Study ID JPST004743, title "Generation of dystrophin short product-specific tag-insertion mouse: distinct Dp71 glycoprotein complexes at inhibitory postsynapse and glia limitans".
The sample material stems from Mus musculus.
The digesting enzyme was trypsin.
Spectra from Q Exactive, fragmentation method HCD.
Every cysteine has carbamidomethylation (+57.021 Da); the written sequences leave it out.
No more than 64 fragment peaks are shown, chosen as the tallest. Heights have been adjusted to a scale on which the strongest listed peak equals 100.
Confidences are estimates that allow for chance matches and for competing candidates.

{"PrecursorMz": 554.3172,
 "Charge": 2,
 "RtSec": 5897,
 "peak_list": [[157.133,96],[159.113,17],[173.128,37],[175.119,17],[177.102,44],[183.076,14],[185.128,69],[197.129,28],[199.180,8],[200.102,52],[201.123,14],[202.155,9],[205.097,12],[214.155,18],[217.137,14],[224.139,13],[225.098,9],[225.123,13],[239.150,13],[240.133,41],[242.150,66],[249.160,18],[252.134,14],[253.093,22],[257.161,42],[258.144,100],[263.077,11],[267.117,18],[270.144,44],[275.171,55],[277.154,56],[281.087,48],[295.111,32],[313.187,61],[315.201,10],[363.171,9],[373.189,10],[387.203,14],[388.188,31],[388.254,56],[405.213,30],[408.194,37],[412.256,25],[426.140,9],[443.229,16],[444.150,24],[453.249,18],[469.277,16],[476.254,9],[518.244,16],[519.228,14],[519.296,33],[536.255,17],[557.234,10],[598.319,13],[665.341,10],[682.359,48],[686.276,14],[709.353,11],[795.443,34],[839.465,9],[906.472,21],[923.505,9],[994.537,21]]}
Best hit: IAQLYMIQK
Reliability: very high, 99%
Chemical formula: C51H86N12O13S | Theoretical neutral mass: 1106.6158 Da | Mass error: +3.6 ppm | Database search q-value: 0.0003 | Measured neutral mass: 1106.620 Da
Annotated peaks:
a2: 157.133
b2: 185.128
y2-H2O: 257.161
y2-NH3: 258.144
y2: 275.171
b3: 313.187
internal MIQ: 373.189
y3: 388.254
internal QLY: 405.213
internal LYM: 408.194
y4: 519.296
internal QLYM: 536.255
y5: 682.359
y6: 795.443
y7-NH3: 906.472
y7: 923.505
y8: 994.537